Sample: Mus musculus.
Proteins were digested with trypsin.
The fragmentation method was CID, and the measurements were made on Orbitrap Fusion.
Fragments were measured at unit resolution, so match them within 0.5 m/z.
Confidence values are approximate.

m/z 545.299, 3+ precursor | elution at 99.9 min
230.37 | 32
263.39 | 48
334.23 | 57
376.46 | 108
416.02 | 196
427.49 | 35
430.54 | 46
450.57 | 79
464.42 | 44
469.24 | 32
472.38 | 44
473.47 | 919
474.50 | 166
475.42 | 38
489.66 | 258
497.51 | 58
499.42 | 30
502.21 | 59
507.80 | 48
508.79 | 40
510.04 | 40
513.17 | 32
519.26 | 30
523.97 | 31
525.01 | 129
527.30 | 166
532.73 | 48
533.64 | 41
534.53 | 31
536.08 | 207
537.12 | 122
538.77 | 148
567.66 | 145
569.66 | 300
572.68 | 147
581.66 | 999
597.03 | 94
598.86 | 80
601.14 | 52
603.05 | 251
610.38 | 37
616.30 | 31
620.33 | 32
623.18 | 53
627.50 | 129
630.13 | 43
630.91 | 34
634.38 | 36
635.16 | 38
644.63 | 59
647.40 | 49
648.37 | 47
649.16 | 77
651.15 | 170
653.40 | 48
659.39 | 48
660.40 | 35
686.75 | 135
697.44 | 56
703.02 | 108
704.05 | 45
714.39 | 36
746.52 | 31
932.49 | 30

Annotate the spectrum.
b7++ at 581.66 | y2 at 473.47 | y5++ at 569.66 | y4++ at 489.66 | y3++ at 416.02 | y6++ at 651.15 | y2 iso1 at 474.50 | b7-H2O++ or b7-NH3++ at 572.68 | y7++ at 686.75 | y1 at 376.46 | b3 at 334.23

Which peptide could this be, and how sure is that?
{"FDAYC[+57.0215]FK[+229.1629]PK[+229.1629]": 0.99}

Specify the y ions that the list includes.
y1, y2, y3, y4, y5, y6 and y7.

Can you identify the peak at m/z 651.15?
m/z 651.15 represents y6++, namely the last 6 residues (YCFKPK), charge 2+.

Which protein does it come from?
Versican core protein (Vcan, Q62059), residues 341 to 349.